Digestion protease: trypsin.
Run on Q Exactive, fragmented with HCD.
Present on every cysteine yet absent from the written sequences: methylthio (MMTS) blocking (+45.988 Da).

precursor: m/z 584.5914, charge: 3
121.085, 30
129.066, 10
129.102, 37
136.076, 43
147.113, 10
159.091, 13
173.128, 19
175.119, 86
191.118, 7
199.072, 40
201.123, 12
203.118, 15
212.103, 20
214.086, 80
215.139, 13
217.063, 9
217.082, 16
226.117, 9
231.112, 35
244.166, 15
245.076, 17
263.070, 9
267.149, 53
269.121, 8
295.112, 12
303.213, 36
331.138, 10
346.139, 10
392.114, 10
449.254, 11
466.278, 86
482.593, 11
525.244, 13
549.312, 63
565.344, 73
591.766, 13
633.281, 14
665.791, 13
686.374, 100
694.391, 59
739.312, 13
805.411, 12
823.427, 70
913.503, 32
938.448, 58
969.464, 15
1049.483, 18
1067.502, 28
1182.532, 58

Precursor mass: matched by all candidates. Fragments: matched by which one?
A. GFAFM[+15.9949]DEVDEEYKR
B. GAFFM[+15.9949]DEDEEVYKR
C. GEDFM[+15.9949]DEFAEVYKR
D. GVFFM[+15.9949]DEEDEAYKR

The answer is B.

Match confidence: high
Explained peaks: 175.12 y1 | 303.21 y2 | 466.28 y3 | 565.34 y4 | 694.39 y5 | 823.43 y6 | 938.45 y7 | 1067.50 y8 | 1182.53 y9 | 591.77 y9^2 | 129.07 b2 | 449.25 y3-NH3 | 805.41 y6-H2O | 1049.48 y8-H2O | 525.24 y8-H2O^2 | 217.08 internal DE-CO | 245.08 internal DE | 263.07 internal M[+15.9949]D | 295.11 internal FM[+15.9949] | 392.11 internal M[+15.9949]DE | 136.08 imm Y